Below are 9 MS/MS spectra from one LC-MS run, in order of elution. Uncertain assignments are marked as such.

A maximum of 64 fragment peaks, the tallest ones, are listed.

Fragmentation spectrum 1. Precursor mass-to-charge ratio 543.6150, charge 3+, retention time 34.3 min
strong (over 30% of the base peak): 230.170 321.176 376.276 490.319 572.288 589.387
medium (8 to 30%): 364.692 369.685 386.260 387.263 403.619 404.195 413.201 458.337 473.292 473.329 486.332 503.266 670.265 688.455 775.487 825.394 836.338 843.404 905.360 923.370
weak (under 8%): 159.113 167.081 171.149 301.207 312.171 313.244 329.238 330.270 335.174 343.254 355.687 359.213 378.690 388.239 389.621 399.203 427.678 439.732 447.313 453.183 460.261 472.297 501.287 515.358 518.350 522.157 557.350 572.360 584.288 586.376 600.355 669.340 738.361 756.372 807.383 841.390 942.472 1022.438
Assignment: [+229.1629]-ASDS[+79.9663]PSSVVNK[+229.1629] (0.99)
Chemical formula: C60[13C]8H116N15[15N]2O26P | Species: Mus musculus
Peak annotations: {"whole tag": 230.170, "b(1)": 301.207, "y(1)": 376.276, "b(2)": 388.239, "y(2)-17": 473.292, "y(2)": 490.319, "b(3)": 503.266, "b(4)-98": 572.288, "y(3)-17": 572.360, "y(3)": 589.387, "b(5)-98": 669.340, "b(4)": 670.265, "y(4)": 688.455, "b(6)-98": 756.372, "y(5)": 775.487, "b(6)-18": 836.338, "b(7)-98": 843.404, "b(7)-18": 923.370, "b(8)-98": 942.472, "b(8)-18": 1022.438}

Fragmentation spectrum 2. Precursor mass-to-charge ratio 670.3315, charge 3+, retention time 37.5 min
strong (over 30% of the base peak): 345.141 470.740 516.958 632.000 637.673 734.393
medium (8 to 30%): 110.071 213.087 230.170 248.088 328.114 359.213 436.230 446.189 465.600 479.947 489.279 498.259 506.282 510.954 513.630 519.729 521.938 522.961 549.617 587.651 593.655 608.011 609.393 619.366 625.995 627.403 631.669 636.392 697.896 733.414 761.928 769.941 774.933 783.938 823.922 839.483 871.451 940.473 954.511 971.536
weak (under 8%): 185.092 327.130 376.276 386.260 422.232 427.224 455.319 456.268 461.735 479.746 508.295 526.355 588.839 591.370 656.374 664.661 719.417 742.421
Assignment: [+229.1629]-EFIDHS[+79.9663]PK[+229.1629]ATPDN (0.99)
Chemical formula: C80[13C]8H136N19[15N]2O30P | Species: Mus musculus
Peak annotations: {"immonium H": 110.071, "internal-PD-28": 185.092, "internal-PD": 213.087, "whole tag": 230.170, "y(2)": 248.088, "y(3)-18": 327.130, "y(3)-17": 328.114, "y(3)": 345.141, "b(1)": 359.213, "b(5)-18^2": 427.224, "b(5)^2": 436.230, "y(4)": 446.189, "internal-PK[+229.1629]": 455.319, "b(6)-98^2": 470.740, "b(2)": 506.282, "b(6)^2": 519.729, "internal-PK[+229.1629]A": 526.355, "a(3)": 591.370, "b(3)": 619.366, "internal-PK[+229.1629]AT": 627.403, "parent-98^3": 637.673, "parent-17^3": 664.661, "b(8)-98^2": 697.896, "b(9)-98^2": 733.414, "b(4)": 734.393, "b(10)-98^2": 783.938, "b(10)-18^2": 823.922, "internal-PK[+229.1629]ATPD": 839.483, "b(5)": 871.451, "b(6)-98": 940.473, "y(7)-17": 954.511, "y(7)": 971.536}

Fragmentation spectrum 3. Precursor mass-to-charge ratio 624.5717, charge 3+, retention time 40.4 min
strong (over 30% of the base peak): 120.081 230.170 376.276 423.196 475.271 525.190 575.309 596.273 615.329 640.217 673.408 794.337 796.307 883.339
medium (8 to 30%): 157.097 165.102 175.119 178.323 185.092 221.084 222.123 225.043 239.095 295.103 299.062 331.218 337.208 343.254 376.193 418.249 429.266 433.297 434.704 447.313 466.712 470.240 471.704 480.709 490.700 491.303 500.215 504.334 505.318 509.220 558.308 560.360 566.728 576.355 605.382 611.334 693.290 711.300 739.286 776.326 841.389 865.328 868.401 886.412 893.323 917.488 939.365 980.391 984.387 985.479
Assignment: [+229.1629]-TSGC[+45.9877]ST[+79.9663]PSGVDC[+45.9877]GSGR (0.95) or [+229.1629]-TSGC[+45.9877]S[+79.9663]TPSGVDC[+45.9877]GSGR (0.05)
These differ only in where the modification sits.
Chemical formula: C64[13C]4H116N20[15N]O30PS4 | Species: Mus musculus
Peak annotations, assuming the first: {"y(1)": 175.119, "whole tag": 230.170, "b(1)": 331.218, "y(4)": 376.193, "b(2)": 418.249, "b(3)": 475.271, "y(10)^2": 490.700, "y(5)": 525.190, "y(6)": 640.217, "b(5)-18": 693.290, "b(5)": 711.300, "y(7)": 739.286, "b(6)-98": 794.337, "y(8)": 796.307, "y(9)-18": 865.328, "y(9)": 883.339, "y(10)": 980.391}

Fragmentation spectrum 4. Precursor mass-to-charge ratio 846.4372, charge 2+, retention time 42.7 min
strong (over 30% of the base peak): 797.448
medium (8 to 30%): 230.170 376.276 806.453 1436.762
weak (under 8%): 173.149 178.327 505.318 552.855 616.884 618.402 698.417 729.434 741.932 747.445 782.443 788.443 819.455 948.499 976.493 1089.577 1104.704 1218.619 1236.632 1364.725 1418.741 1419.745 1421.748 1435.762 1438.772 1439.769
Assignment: [+42.0106]-S[+79.9663]SYQK[+229.1629]ELEK[+229.1629] (0.95) or [+42.0106]-SS[+79.9663]YQK[+229.1629]ELEK[+229.1629] (0.05)
These differ only in where the modification sits.
Chemical formula: C66[13C]8H121N14[15N]2O26P | Species: Mus musculus
Peak annotations, assuming the first: {"whole tag": 230.170, "y(1)": 376.276, "y(2)": 505.318, "y(5)^2": 552.855, "y(6)^2": 616.884, "y(3)": 618.402, "y(7)^2": 698.417, "y(4)-18": 729.434, "y(8)^2": 741.932, "y(4)": 747.445, "parent-98^2": 797.448, "b(6)-98": 976.493, "b(7)-98": 1089.577, "y(5)": 1104.704, "b(8)-98": 1218.619}

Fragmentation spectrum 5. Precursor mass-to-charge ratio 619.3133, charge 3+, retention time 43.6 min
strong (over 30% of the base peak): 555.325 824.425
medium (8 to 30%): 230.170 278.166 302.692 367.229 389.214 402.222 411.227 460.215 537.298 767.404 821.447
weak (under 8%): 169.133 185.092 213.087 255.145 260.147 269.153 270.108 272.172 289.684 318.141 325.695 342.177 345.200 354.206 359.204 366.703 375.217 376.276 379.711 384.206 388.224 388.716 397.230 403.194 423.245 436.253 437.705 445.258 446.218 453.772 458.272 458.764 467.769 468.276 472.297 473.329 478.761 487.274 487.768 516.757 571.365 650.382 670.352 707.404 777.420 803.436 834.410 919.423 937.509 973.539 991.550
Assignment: [+229.1629]-HTS[+79.9663]LGNLGPDPVSPR (0.95)
Chemical formula: C74[13C]4H128N22[15N]O27P | Species: Mus musculus
Peak annotations: {"internal-SP": 185.092, "internal-PD": 213.087, "whole tag": 230.170, "y(2)-17": 255.145, "b(3)-98^2": 269.153, "internal-GPD": 270.108, "y(2)": 272.172, "y(5)^2": 278.166, "b(3)^2": 318.141, "b(4)-98^2": 325.695, "y(3)-17": 342.177, "b(5)-98^2": 354.206, "y(3)": 359.204, "b(1)": 367.229, "y(7)^2": 384.206, "b(5)^2": 403.194, "b(6)-98^2": 411.227, "y(4)": 458.272, "b(6)^2": 460.215, "b(7)-98^2": 467.769, "b(2)": 468.276, "b(7)^2": 516.757, "b(3)-98": 537.298, "y(5)": 555.325, "b(4)-98": 650.382, "y(6)": 670.352, "b(5)-98": 707.404, "y(7)": 767.404, "b(6)-98": 821.447, "y(8)": 824.425, "b(6)": 919.423, "y(9)": 937.509, "b(8)-98": 991.550}

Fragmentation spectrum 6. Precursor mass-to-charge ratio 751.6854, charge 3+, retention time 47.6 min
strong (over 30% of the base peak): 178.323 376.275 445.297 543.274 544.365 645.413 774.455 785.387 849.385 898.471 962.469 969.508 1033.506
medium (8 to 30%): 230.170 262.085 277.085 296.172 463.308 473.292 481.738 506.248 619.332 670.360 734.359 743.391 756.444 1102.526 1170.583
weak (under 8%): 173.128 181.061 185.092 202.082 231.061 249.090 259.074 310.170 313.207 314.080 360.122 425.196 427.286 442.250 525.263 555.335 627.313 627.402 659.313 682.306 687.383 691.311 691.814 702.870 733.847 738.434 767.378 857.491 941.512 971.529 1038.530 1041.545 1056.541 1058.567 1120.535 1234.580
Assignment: [+229.1629]-M[+15.9949]EIDDLASNM[+15.9949]ETVS[+79.9663]K[+229.1629] (0.99)
Chemical formula: C84[13C]8H156N19[15N]2O37PS2 | Species: Mus musculus
Peak annotations: {"internal-SN": 202.082, "whole tag": 230.170, "internal-DD": 231.061, "internal-M[+15.9949]E-28": 249.090, "internal-M[+15.9949]E-18": 259.074, "internal-NM[+15.9949]": 262.085, "internal-M[+15.9949]E": 277.085, "y(1)": 376.275, "b(2)-64": 442.250, "y(2)-98": 445.297, "b(2)": 506.248, "y(2)-18": 525.263, "y(2)": 543.274, "y(3)-98": 544.365, "b(3)-64": 555.335, "b(3)": 619.332, "y(4)-98": 645.413, "b(4)-64": 670.360, "b(4)": 734.359, "y(4)": 743.391, "y(5)-98": 774.455, "b(5)-64": 785.387, "b(5)": 849.385, "b(6)-64": 898.471, "b(6)": 962.469, "b(7)-64": 969.508, "b(7)": 1033.506, "b(8)-64": 1056.541, "b(8)-18": 1102.526, "b(8)": 1120.535, "b(9)-64": 1170.583, "b(9)": 1234.580}

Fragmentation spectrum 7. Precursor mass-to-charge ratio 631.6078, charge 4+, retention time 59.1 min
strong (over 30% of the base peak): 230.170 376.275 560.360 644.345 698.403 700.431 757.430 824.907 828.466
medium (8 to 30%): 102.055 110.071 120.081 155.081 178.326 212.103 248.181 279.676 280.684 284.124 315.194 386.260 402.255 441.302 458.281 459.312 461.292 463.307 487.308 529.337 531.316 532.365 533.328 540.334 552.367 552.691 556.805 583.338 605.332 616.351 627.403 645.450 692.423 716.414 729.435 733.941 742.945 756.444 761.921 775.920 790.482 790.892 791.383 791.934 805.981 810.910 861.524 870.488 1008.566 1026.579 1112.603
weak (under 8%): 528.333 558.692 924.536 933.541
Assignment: [+229.1629]-LDGELAITK[+229.1629]PNVSS[+79.9663]PSK[+229.1629] (0.95)
Chemical formula: C100[13C]12H191N23[15N]3O36P | Species: Mus musculus
Peak annotations: {"immonium E": 102.055, "whole tag": 230.170, "y(3)^2": 280.684, "y(4)-98^2": 315.194, "y(1)": 376.275, "b(2)": 458.281, "y(2)": 463.307, "a(3)": 487.308, "y(3)": 560.360, "a(4)": 616.351, "b(4)": 644.345, "y(9)-98^2": 692.423, "b(9)^2": 700.431, "y(5)-98": 716.414, "a(5)": 729.435, "y(10)-98^2": 742.945, "b(5)": 757.430, "y(10)^2": 791.934, "b(11)^2": 805.981, "b(6)": 828.466, "b(14)-98^2": 933.541, "y(8)-98": 1026.579}

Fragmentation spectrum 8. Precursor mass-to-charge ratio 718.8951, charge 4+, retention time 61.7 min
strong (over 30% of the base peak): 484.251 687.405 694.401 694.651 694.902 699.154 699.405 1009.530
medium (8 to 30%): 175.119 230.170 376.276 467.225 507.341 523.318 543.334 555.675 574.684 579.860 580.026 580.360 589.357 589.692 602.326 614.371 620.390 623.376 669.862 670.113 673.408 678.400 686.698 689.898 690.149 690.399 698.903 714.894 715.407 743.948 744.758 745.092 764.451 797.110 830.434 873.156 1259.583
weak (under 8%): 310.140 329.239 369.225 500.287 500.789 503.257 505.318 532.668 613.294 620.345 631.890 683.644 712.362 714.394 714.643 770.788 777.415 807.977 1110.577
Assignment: [+229.1629]-VVDLK[+229.1629]PELSRS[+79.9663]TPSLVEPPDR (0.50) or [+229.1629]-VVDLK[+229.1629]PELS[+79.9663]RSTPSLVEPPDR (0.30) or [+229.1629]-VVDLK[+229.1629]PELSRST[+79.9663]PSLVEPPDR (0.15)
These differ only in where the modification sits.
Species: Mus musculus
Peak annotations, assuming the first: {"y(1)": 175.119, "whole tag": 230.170, "internal-PPD": 310.140, "b(1)": 329.239, "y(4)-17": 467.225, "y(4)": 484.251, "b(5)^2": 507.341, "b(10)^3": 532.668, "b(3)": 543.334, "y(5)": 613.294, "b(7)^2": 620.390, "parent-98^4": 694.401, "parent-98^4 isotope": 694.651, "parent-98^4 2nd isotope": 694.902, "y(6)": 712.362, "parent-18^4": 714.394, "parent-17^4": 714.643, "parent-17^4 isotope": 714.894, "y(18)^3": 777.415, "b(17)^3": 797.110, "y(9)": 1009.530, "y(10)": 1110.577}

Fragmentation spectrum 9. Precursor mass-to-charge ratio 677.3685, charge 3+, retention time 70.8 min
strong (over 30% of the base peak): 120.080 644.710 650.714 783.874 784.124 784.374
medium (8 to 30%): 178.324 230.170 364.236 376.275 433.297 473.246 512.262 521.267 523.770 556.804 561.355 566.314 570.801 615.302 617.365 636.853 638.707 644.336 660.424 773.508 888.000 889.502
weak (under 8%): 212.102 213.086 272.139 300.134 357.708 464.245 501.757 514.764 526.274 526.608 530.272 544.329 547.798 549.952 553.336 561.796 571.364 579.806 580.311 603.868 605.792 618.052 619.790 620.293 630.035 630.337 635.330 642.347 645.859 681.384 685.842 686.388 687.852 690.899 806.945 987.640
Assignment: [+229.1629]-ILDRC[+45.9877]S[+79.9663]TILVQGK[+229.1629] (0.99)
Chemical formula: C79[13C]8H155N20[15N]2O26PS2 | Species: Mus musculus
Peak annotations: {"whole tag": 230.170, "b(4)^2": 364.236, "y(1)": 376.275, "y(2)": 433.297, "b(6)-98^2": 473.246, "b(7)-98^2": 523.770, "y(3)-17": 544.329, "y(3)": 561.355, "b(3)": 571.364, "b(8)-98^2": 580.311, "b(8)-18^2": 620.293, "b(9)-98^2": 636.853, "parent-98^3": 644.710, "y(4)": 660.424, "y(10)-98^2": 681.384, "b(9)^2": 685.842, "b(10)-98^2": 686.388, "y(5)": 773.508, "y(7)": 987.640}

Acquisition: The sample under study is from Mus musculus. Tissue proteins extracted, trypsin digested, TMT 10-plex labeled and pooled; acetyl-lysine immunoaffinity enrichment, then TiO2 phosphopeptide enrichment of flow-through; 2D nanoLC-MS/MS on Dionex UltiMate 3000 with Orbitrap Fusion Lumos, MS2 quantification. The sample: strain: C57BL/6J; material: quadriceps muscle; extract: TiO2 phosphopeptide enrichment (acetyl-lysine flow-through); sex: male; mixed groups: young, aged, aged + Corylin, pooled reference. The digesting enzyme was trypsin. What were the spectra measured on? Orbitrap Fusion Lumos.